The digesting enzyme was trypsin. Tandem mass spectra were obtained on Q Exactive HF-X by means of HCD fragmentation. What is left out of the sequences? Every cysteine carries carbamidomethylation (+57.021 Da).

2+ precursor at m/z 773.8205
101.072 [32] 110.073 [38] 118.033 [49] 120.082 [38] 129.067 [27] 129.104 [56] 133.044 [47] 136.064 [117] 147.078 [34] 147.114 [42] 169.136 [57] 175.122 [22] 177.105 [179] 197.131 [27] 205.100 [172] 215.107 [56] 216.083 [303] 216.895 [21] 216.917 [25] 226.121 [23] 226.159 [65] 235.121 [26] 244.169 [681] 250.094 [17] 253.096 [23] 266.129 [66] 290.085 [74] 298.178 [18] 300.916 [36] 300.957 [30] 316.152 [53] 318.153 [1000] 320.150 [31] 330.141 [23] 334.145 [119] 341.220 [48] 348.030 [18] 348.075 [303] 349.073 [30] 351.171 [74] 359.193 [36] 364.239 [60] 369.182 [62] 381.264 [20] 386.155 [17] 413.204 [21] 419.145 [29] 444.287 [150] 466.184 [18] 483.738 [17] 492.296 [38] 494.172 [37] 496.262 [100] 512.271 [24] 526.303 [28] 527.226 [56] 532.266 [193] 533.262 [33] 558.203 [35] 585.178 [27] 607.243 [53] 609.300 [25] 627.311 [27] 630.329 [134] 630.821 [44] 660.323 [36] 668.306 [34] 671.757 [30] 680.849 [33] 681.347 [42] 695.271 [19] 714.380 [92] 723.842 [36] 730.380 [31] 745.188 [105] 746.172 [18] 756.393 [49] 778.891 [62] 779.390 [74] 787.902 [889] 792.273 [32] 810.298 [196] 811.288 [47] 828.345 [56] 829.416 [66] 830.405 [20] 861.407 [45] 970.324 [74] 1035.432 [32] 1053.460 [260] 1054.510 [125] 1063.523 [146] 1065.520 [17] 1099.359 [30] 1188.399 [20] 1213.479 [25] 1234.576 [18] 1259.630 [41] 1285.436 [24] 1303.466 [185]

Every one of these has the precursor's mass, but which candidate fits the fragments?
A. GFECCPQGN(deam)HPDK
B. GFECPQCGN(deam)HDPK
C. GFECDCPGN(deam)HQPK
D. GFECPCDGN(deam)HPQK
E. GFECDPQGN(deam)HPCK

Option B. The counts of b and y ions that match are 12 for A, 15 for B, 11 for C, 9 for D and 9 for E.

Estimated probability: 0.95
Annotation:
m/z 101.07: imm. Q
m/z 110.07: imm. H
m/z 120.08: imm. F
m/z 129.10: y1-H2O
m/z 133.04: imm. C(cam)
m/z 147.11: y1
m/z 177.11: a2
m/z 205.10: b2
m/z 226.16: y2-H2O
m/z 244.17: y2
m/z 334.15: b3
m/z 359.19: y3
m/z 386.16: int. CPQ
m/z 494.17: b4
m/z 496.26: y4
m/z 527.23: y9^2
m/z 558.20: int. PQCGN(deam)
m/z 607.24: y10^2
m/z 668.31: y6
m/z 671.76: y11^2
m/z 828.35: y7
m/z 1035.43: y9-H2O
m/z 1053.46: y9
m/z 1188.40: b10
m/z 1213.48: y10
m/z 1285.44: b11-H2O
m/z 1303.47: b11